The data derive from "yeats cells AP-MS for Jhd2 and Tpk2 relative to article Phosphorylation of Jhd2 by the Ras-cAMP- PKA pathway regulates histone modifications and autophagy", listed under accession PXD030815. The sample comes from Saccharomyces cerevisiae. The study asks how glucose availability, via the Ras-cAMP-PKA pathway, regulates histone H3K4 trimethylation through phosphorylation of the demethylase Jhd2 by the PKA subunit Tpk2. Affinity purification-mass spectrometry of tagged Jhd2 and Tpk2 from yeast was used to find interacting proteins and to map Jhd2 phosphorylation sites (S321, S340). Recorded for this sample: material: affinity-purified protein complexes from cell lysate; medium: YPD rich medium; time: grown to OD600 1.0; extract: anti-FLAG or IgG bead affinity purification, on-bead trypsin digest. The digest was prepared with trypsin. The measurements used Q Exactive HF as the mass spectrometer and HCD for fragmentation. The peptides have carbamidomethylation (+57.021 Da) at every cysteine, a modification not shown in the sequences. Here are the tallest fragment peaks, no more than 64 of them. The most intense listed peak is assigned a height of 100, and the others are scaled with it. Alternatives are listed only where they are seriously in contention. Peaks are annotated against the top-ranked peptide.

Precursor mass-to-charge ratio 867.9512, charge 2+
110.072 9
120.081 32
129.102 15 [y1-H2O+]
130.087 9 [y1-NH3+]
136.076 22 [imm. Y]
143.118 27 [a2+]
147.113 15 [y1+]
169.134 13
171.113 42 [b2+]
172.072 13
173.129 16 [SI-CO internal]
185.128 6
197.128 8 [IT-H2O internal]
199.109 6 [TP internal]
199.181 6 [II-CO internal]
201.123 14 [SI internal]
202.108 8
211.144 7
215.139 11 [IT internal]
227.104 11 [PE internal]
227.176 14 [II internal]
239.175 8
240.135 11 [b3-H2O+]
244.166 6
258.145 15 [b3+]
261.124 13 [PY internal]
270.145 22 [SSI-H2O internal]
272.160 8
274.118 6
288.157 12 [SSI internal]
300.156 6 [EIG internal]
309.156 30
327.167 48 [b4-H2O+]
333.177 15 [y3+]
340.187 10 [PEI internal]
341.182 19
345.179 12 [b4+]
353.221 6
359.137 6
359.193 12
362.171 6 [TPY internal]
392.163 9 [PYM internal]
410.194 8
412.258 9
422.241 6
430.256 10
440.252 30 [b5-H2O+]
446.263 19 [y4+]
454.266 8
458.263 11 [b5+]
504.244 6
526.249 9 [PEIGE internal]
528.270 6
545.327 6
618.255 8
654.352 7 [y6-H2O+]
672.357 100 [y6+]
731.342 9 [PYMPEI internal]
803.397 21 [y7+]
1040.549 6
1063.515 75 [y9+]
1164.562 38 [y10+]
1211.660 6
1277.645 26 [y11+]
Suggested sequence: AVSSIITPYMPEIGEK, probability 99%
Modified residues: none | Chemical formula: C78H127N17O25S | Calculated monoisotopic mass: 1733.8910 Da | Intensity explained: 73% | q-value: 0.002 | From protein: Methionine--tRNA ligase, cytoplasmic (MES1, P00958) | Location: 683-698 | Species: Saccharomyces cerevisiae | Neutral mass: 1733.888 Da | Specificity: one end was not made by the enzyme | Residues whose order the peaks leave open: A1-V2, P8-Y9, P11-E12, G14-E15